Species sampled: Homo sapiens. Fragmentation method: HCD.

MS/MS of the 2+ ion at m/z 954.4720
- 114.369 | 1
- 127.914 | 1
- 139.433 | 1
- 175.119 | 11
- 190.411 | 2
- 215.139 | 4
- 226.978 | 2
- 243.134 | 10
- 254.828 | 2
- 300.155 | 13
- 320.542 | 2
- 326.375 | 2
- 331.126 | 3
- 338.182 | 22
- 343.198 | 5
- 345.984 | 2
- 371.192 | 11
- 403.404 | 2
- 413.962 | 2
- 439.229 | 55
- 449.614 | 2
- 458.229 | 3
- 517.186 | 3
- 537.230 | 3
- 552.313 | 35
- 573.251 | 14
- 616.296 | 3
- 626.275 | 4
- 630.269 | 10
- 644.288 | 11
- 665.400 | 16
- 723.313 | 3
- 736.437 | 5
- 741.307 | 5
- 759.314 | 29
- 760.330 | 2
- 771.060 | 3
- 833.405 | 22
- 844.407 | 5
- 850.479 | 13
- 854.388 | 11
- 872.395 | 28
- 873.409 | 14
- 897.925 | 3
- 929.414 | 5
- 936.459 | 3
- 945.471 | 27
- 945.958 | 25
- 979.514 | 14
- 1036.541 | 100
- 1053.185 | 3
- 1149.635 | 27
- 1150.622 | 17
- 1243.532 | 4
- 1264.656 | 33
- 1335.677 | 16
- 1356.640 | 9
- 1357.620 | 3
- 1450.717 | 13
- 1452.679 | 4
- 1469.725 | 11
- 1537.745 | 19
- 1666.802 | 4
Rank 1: LEGASDADIGENALLTYR
Confidence in the match: 99%
Modifications: none; Molecular formula: C81H130N22O31; Theoretical neutral mass: 1906.9272 Da; Measured neutral mass: 1906.929 Da
Interpreted peaks:
- 175.12: y_1
- 338.18: y_2
- 439.23: y_3
- 552.31: y_4
- 665.40: y_5
- 736.44: y_6
- 850.48: y_7
- 979.51: y_8
- 1036.54: y_9
- 1149.64: y_10
- 1264.66: y_11
- 1335.68: y_12
- 1450.72: y_13
- 1537.75: y_14
- 833.41: y_16^2
- 897.93: y_17^2
- 243.13: b_2
- 300.16: b_3
- 371.19: b_4
- 458.23: b_5
- 573.25: b_6
- 644.29: b_7
- 759.31: b_8
- 872.40: b_9
- 929.41: b_10
- 1243.53: b_13
- 1356.64: b_14
- 1469.73: b_15
- 626.28: b_7-18
- 741.31: b_8-18
- 854.39: b_9-18
- 1452.68: b_15-17
- 215.14: a_2
- 343.20: a_4
- 616.30: a_7
- 844.41: a_9
- 945.47: p-18^2
- 945.96: p-17^2
- 331.13: int. GASD